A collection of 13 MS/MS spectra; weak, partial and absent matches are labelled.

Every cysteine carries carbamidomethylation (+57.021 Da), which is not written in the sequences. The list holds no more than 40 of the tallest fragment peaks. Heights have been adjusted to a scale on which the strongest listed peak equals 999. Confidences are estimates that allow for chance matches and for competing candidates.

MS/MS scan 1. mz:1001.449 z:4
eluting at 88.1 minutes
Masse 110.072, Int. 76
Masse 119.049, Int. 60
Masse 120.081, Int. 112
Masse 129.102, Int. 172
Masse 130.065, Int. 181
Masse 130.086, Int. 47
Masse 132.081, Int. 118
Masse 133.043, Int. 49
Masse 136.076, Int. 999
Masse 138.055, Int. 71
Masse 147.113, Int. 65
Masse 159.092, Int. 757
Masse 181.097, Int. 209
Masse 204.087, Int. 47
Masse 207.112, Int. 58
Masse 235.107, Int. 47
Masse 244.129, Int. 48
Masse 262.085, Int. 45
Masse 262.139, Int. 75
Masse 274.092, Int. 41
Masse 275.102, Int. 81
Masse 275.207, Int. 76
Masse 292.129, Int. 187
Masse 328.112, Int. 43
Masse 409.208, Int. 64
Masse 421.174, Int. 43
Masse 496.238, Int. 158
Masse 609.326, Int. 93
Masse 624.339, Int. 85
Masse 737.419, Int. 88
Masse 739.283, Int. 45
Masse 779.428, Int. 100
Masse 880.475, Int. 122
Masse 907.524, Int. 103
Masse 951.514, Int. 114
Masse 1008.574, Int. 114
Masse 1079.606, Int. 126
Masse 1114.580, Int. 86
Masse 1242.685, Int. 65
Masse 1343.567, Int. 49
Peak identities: {"110.07": "Imm-H", "120.08": "Imm-F", "129.10": "y1-H2O", "130.09": "y1-NH3", "133.04": "Imm-C(cam)", "136.08": "Imm-Y", "147.11": "y1", "159.09": "Imm-W", "207.11": "internal YA-CO", "235.11": "internal YA", "244.13": "y2-H2O", "262.09": "internal TC", "262.14": "y2", "292.13": "internal YQ", "409.21": "y3", "421.17": "internal YQE", "496.24": "y4", "609.33": "y5", "779.43": "y7", "880.48": "y8", "951.51": "y9", "1114.58": "y10"}
Interpretation: KYQEDTCYGDAGSAFAVHDLEEDTWYATGILSFDK
Conf.: 0.90
Elemental formula: C178H252N42O62S
Taxon: Homo sapiens

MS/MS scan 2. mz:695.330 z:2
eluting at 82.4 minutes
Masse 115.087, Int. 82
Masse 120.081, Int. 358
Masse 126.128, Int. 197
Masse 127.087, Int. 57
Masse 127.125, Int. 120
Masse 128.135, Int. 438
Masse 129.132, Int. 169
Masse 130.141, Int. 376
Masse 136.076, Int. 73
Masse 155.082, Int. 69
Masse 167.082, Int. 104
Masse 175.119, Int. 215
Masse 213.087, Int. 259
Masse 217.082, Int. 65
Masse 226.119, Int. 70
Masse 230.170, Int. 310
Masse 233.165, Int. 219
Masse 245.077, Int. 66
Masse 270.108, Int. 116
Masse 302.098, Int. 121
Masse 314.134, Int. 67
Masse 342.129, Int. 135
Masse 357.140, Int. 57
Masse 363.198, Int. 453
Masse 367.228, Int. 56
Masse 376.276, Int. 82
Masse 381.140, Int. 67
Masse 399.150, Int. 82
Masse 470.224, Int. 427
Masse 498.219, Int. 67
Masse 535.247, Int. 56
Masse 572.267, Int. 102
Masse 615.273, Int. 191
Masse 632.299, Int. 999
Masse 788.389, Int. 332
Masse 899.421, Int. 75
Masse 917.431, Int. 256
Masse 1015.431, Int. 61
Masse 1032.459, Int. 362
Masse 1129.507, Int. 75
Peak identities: {"120.08": "Imm-F", "127.09": "internal PG-CO", "155.08": "internal PG", "175.12": "y1", "213.09": "internal PN(deam)", "217.08": "internal N(deam)E-CO", "233.17": "a2", "245.08": "internal N(deam)E", "270.11": "internal PGD", "302.10": "internal N(deam)EG", "342.13": "internal PN(deam)E", "357.14": "internal PGDS", "363.20": "y3", "399.15": "internal PN(deam)EG", "498.22": "internal PN(deam)EGV", "535.25": "y5", "615.27": "y6-NH3", "632.30": "y6", "788.39": "y8", "899.42": "y9-H2O", "917.43": "y9", "1015.43": "y10-NH3", "1032.46": "y10", "1129.51": "y11"}
Interpretation: FIPN(deam)EGVPGDSTR
Conf.: 0.90
Elemental formula: C60H92N16O22
Taxon: Homo sapiens

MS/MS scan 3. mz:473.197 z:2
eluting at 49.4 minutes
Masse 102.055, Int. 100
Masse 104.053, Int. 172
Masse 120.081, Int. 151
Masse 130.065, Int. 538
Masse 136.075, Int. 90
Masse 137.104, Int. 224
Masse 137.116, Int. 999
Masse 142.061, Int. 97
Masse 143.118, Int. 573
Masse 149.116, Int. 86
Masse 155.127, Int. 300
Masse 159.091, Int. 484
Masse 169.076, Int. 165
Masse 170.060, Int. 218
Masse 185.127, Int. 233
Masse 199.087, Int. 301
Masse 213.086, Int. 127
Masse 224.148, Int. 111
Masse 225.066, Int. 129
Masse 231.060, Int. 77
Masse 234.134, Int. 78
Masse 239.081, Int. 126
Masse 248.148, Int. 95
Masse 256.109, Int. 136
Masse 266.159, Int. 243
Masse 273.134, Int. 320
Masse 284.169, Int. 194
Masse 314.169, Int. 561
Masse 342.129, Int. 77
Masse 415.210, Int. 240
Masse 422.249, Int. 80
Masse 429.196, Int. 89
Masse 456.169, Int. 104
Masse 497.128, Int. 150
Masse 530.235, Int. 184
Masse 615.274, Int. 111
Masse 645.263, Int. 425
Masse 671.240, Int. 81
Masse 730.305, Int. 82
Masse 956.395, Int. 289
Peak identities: {"104.05": "Imm-M", "159.09": "Imm-W", "273.13": "a2", "284.17": "y2", "415.21": "y3", "530.24": "y4", "645.26": "y5"}
Interpretation: NWDDMKH
Conf.: 0.99
Elemental formula: C40H56N12O13S
Taxon: Homo sapiens

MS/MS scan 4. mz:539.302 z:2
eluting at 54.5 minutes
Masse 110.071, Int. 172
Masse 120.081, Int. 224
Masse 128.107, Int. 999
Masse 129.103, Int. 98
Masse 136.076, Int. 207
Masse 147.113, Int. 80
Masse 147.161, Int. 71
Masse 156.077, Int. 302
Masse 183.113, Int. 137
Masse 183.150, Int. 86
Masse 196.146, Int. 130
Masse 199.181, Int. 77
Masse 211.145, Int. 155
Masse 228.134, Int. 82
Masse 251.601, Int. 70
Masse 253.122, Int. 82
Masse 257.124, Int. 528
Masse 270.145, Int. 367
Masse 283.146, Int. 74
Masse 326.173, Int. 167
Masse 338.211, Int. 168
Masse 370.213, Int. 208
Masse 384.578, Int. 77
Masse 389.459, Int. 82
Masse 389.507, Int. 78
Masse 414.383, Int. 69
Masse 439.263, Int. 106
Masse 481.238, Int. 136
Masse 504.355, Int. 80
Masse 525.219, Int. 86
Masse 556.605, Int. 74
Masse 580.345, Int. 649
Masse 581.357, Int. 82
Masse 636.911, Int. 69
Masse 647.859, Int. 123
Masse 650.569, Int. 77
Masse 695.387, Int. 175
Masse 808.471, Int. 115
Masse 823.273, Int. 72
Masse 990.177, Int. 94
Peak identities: {"110.07": "Imm-H", "128.11": "a1", "156.08": "y1", "183.15": "internal PL-CO", "211.15": "internal PL", "228.13": "internal NL", "257.12": "y2", "270.15": "b2", "326.17": "internal LDP", "580.35": "y5"}
Interpretation: (ac)-LNLDPLITH
Conf.: 0.99
Elemental formula: C49H80N12O15
Taxon: Homo sapiens

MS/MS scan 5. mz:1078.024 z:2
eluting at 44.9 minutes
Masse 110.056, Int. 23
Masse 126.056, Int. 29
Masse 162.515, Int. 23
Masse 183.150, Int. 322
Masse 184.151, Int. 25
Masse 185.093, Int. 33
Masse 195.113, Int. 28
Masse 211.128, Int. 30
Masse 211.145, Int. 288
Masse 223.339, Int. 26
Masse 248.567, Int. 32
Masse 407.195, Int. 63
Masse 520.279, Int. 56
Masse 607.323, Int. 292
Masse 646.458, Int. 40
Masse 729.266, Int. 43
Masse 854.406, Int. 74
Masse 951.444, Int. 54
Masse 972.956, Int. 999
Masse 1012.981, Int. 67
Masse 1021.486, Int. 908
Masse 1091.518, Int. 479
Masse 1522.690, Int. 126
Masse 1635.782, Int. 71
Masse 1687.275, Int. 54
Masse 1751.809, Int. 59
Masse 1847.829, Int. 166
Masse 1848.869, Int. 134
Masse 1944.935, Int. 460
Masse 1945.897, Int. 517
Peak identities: {"183.15": "a2", "184.15": "a2 13C", "185.09": "internal SP", "195.11": "internal PP", "211.15": "b2", "407.20": "internal PPPD", "520.28": "b5", "607.32": "y5", "972.96": "y20^2+", "1021.49": "y21^2+", "1091.52": "y11", "1522.69": "y16", "1635.78": "y17"}
Interpretation: LPPPDLGTGTDGPAGSDTSPFR
Conf.: 0.90
Elemental formula: C93H143N25O34
Taxon: Homo sapiens

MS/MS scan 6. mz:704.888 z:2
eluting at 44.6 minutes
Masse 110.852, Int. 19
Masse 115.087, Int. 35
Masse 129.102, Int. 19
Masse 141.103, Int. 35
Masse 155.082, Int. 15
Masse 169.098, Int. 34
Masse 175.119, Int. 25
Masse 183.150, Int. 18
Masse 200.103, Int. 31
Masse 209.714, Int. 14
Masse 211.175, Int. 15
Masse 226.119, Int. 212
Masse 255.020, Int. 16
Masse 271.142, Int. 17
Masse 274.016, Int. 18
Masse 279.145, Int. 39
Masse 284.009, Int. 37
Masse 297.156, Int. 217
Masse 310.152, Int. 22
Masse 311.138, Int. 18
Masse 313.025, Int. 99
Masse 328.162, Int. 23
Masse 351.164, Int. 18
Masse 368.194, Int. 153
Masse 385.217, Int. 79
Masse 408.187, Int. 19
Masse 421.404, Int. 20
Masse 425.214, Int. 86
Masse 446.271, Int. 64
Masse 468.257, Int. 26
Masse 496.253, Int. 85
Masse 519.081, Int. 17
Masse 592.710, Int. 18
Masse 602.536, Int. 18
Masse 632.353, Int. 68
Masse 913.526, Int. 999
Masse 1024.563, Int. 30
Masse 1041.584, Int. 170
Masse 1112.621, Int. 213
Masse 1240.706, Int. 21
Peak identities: {"141.10": "a2", "169.10": "b2", "175.12": "y1", "200.10": "internal QA", "226.12": "internal PQ", "279.15": "b3-H2O", "297.16": "b3", "328.16": "internal QAQ", "351.16": "b4-NH3", "368.19": "b4", "425.21": "internal PQAQ", "446.27": "y4", "468.26": "a5", "496.25": "b5", "632.35": "y5", "913.53": "y8", "1024.56": "y9-NH3", "1041.58": "y9", "1112.62": "y10"}
Interpretation: APQAQPIAWASLR
Conf.: 0.99
Elemental formula: C64H101N19O17
Taxon: Homo sapiens

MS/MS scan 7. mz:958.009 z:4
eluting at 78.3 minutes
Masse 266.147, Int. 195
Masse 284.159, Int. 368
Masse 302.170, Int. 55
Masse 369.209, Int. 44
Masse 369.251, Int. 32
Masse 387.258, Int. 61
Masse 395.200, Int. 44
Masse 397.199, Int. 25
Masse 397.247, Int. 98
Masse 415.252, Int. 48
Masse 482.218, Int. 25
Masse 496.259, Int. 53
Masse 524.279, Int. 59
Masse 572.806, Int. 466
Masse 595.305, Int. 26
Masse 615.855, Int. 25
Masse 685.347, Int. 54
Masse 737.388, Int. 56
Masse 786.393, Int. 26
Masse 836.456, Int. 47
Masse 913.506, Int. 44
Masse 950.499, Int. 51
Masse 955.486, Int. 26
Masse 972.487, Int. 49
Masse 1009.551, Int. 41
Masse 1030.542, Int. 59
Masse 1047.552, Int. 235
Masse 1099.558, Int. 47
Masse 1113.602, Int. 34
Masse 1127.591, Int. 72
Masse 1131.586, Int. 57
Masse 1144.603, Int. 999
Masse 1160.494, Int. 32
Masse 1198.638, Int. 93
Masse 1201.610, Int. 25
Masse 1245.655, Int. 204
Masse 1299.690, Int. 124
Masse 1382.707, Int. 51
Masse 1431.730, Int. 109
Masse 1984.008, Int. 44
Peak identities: {"266.15": "internal PAP", "284.16": "internal TSL-H2O", "302.17": "internal TSL", "395.20": "y3", "482.22": "internal PAPTD", "524.28": "y9^2+", "572.81": "y10^2+", "595.31": "internal PAPTDL", "737.39": "y6", "836.46": "y7", "950.50": "y8", "1047.55": "y9", "1144.60": "y10", "1245.66": "y11", "1382.71": "b26-H2O^2+", "1431.73": "y12"}
Interpretation: (ac)-STAIPAPTDLKFTQVTPTSLSAQWTPPNVQLTGYR
Conf.: 0.90
Elemental formula: C173H270N44O54
Taxon: Homo sapiens

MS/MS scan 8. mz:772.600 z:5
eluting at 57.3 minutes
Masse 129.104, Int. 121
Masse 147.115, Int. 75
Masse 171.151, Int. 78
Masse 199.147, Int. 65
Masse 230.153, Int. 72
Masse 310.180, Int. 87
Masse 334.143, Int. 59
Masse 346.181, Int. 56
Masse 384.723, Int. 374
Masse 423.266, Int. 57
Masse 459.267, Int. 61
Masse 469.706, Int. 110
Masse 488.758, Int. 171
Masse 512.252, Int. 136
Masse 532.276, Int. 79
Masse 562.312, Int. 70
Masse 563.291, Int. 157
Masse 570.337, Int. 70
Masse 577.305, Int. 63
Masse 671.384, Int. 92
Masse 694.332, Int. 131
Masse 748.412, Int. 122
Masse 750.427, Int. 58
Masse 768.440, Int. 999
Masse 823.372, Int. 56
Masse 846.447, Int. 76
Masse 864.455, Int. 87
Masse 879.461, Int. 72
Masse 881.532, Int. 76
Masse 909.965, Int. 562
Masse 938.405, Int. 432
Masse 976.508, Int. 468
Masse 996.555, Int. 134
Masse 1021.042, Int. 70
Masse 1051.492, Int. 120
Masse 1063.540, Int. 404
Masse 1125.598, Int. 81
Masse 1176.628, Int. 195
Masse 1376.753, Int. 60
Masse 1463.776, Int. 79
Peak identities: {"129.10": "y1-H2O", "147.12": "y1", "488.76": "y9^2+", "532.28": "y10^2+", "562.31": "y5", "748.41": "y7", "879.46": "y8", "976.51": "y9", "1063.54": "y10", "1176.63": "y11", "1376.75": "y13", "1463.78": "y14"}
Interpretation: SDRETLLNSATTSLNSKVVSQYSSLLSPMSVNAVMK at M+1
Conf.: 0.25
Also possible: SDRETLLNSATTSLNSKVVSQ(deam)YSSLLSPMSVNAVMK, 0.25; SDRETLLNSATTSLN(deam)SKVVSQYSSLLSPMSVNAVMK, 0.20; SDRETLLN(deam)SATTSLNSKVVSQYSSLLSPMSVNAVMK, 0.15
Taxon: Homo sapiens

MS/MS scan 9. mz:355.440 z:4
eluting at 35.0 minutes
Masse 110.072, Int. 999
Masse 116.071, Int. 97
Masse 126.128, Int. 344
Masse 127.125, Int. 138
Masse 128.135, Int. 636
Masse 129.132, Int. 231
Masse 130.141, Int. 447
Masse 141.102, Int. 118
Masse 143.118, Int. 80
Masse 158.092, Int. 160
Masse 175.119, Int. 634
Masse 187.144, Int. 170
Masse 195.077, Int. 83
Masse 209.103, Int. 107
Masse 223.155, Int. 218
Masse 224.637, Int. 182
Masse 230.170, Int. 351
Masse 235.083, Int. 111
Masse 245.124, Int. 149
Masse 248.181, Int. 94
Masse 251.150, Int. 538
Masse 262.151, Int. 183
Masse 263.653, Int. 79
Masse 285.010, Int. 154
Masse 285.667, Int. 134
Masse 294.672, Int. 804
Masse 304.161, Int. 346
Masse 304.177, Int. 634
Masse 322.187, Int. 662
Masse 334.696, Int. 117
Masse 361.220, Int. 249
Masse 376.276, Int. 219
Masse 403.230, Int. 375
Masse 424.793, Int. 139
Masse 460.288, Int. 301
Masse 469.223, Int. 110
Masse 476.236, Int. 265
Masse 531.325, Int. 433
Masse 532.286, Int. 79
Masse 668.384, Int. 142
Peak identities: {"110.07": "Imm-H", "158.09": "y1-NH3", "175.12": "y1", "209.10": "internal HA", "223.16": "a2", "245.12": "y2-NH3", "251.15": "b2", "262.15": "y2", "304.18": "b3-H2O", "322.19": "b3", "334.70": "y6^2+", "361.22": "y3", "460.29": "y4", "469.22": "b4", "531.33": "y5", "668.38": "y6"}
Interpretation: HLAM(ox)APNHAVVSR
Conf.: 0.99
Elemental formula: C60H99N21O17S
Taxon: Homo sapiens

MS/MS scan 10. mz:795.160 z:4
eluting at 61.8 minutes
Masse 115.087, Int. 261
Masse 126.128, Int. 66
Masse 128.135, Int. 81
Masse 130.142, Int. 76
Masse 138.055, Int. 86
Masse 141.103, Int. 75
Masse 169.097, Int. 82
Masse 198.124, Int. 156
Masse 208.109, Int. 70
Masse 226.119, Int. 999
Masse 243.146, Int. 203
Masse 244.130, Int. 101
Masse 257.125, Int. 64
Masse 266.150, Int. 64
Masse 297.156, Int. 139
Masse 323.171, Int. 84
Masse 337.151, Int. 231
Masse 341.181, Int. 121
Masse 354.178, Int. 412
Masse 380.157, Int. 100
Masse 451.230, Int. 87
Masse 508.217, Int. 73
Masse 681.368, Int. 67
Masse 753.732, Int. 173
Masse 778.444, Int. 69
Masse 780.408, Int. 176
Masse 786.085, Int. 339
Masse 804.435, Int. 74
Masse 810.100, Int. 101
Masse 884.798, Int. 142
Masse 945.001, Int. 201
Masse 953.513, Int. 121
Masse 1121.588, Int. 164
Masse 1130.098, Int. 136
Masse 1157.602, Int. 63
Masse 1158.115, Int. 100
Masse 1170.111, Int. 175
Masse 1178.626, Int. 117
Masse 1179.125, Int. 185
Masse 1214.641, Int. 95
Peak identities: {"226.12": "y2-H2O", "244.13": "y2", "257.13": "internal AGQ", "266.15": "internal APP", "297.16": "internal PQA", "323.17": "y3-H2O", "341.18": "y3", "354.18": "internal PQQ", "380.16": "b4-NH3", "451.23": "internal PQQP", "508.22": "b5-NH3", "681.37": "y6", "753.73": "y22^3+", "786.09": "y23^3+", "884.80": "y26^3+", "945.00": "y18-NH3^2+", "953.51": "y18^2+", "1121.59": "y22-NH3^2+", "1130.10": "y22^2+", "1170.11": "y23-NH3^2+", "1178.63": "y23^2+", "1179.13": "y23^2+ 13C"}
Interpretation: GNPQQPQAPPAGQPQGPPRPPQGGRPSRPPQ at M+1
Conf.: 0.45
Also possible: GN(deam)PQQPQAPPAGQPQGPPRPPQGGRPSRPPQ, 0.05

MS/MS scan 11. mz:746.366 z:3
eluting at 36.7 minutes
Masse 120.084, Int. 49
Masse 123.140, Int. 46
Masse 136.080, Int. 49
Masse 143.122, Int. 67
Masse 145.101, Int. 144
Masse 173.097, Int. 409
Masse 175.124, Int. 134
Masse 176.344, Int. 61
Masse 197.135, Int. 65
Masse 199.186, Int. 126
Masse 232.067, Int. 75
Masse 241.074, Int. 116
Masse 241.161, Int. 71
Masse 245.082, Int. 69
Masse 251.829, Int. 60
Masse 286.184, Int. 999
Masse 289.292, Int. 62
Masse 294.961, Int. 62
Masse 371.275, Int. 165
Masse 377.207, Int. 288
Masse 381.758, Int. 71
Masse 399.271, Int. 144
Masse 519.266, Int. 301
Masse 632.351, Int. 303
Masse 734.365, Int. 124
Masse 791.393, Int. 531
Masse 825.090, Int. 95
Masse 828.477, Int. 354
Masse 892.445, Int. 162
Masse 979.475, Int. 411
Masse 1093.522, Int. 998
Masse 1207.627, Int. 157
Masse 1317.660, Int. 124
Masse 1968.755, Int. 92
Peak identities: -
Interpretation: GCGNSLRTALINSTGEEVAMR at M+1
Conf.: 0.45
Also possible: GCGNSLRTALIN(deam)STGEEVAMR, 0.10; GCGN(deam)SLRTALINSTGEEVAMR, 0.05

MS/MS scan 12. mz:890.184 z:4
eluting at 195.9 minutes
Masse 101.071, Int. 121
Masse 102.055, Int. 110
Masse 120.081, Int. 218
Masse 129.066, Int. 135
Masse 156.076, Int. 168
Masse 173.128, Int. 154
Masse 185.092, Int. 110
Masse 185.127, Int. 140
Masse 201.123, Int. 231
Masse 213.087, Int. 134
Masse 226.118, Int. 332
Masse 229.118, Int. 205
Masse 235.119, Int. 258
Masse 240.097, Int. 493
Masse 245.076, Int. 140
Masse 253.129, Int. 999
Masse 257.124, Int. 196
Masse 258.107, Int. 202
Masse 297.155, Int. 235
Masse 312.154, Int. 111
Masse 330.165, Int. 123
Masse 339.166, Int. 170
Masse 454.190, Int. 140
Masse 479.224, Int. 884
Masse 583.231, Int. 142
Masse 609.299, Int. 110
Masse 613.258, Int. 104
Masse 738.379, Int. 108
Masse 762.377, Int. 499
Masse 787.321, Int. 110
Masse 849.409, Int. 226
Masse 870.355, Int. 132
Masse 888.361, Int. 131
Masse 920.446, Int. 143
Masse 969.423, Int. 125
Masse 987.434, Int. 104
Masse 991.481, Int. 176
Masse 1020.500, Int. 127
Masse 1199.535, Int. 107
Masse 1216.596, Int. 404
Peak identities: {"101.07": "Imm-Q", "102.06": "a1", "156.08": "y1", "173.13": "internal TV-CO", "185.09": "internal SP", "201.12": "internal TV", "226.12": "internal QP", "229.12": "internal VE", "235.12": "y2-H2O", "240.10": "b2-H2O", "245.08": "internal DE", "253.13": "y2", "257.12": "internal QQ", "258.11": "b2", "297.16": "internal PQA", "312.15": "internal TVE-H2O", "330.17": "internal TVE", "339.17": "b3-H2O", "454.19": "b4-H2O", "479.22": "y4", "583.23": "b5-H2O", "762.38": "y7", "787.32": "b6", "849.41": "y8", "870.36": "b7-H2O", "920.45": "y9", "969.42": "b8-H2O", "987.43": "b8", "991.48": "y10", "1216.60": "y12"}
Interpretation: EQVDEWTVETVEVVNSLQQQPQAASPSVPEPH
Conf.: 0.90
Elemental formula: C154H237N41O56
Taxon: Homo sapiens

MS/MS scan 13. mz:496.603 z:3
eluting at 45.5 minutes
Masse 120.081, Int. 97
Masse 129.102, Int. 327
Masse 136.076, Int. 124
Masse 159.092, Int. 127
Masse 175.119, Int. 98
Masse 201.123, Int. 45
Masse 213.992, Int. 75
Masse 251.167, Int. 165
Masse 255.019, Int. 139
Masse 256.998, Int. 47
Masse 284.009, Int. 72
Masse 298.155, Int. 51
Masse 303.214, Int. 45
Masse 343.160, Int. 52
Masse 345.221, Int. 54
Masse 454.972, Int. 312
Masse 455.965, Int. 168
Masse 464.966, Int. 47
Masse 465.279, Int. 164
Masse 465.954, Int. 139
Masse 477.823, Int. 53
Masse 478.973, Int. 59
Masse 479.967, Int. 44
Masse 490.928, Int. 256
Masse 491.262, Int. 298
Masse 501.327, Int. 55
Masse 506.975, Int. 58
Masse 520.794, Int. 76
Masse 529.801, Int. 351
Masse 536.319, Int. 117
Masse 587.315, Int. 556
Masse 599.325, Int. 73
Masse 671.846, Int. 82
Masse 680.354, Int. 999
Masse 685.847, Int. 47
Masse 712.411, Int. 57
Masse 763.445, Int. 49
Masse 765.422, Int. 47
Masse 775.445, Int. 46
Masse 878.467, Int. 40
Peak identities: {"159.09": "Imm-W", "201.12": "internal SL", "298.16": "b2-NH3", "465.28": "y8^2+", "490.93": "precursor-NH3^3+", "491.26": "precursor-NH3^3+ 13C", "520.79": "y9-H2O^2+", "529.80": "y9^2+", "587.32": "y10^2+", "599.33": "y5-NH3", "671.85": "y11-NH3^2+", "680.35": "y11^2+", "712.41": "y6-NH3"}
Interpretation: KWDESLLN(deam)RTKP
Conf.: 0.85
Elemental formula: C66H106N18O21
Taxon: Homo sapiens

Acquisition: Organism(s): Homo sapiens. Fragmented by HCD.